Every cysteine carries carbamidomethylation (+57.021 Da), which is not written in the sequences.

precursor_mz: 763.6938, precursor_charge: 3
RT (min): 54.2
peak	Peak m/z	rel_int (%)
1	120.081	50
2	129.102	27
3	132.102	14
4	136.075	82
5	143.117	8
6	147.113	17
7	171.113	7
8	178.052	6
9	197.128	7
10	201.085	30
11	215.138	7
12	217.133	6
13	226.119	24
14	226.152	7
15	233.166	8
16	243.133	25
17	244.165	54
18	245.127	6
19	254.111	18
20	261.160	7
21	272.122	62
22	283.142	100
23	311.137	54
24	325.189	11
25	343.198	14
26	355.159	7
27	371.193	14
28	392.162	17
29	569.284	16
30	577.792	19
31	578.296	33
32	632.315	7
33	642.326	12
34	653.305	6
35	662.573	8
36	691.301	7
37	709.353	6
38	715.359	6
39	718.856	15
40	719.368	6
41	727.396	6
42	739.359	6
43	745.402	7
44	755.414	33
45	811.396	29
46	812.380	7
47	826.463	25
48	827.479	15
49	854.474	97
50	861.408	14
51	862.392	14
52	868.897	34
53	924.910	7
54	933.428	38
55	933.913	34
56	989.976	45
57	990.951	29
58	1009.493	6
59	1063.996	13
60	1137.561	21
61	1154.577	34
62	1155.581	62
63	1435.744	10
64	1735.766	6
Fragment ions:
y1	147.113
y2	244.165
y7	715.359
y12²⁺	739.359
y14²⁺	811.396
y15²⁺	868.897
y16²⁺	933.428
y17²⁺	989.976
b2	311.137
y1-H2O	129.102
y16-NH3²⁺	924.910
a2	283.142
imm(F)	120.081
imm(Y)	136.075
Peptide call: YFLEDGSWFCLRPSGTEPK
Confidence: 0.90
Close rivals: nothing close
Mods: only the fixed ones
Molecular formula: C105H149N25O31S
Theoretical neutral mass: 2288.0572 Da
Precursor mass error: +1.0 ppm
Cleavages seen: 8 of 18
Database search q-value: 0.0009
Organism: Bacillus subtilis
Order not shown by the fragments: Y1-F2, G6-S7, W8-R12, P13-E17

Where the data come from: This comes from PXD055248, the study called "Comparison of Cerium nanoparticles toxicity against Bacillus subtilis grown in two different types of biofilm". In terms of species, the sample is from Bacillus subtilis. Recorded for this sample: strain: NCIB3610. Digested with trypsin. The peptides were measured on Q Exactive.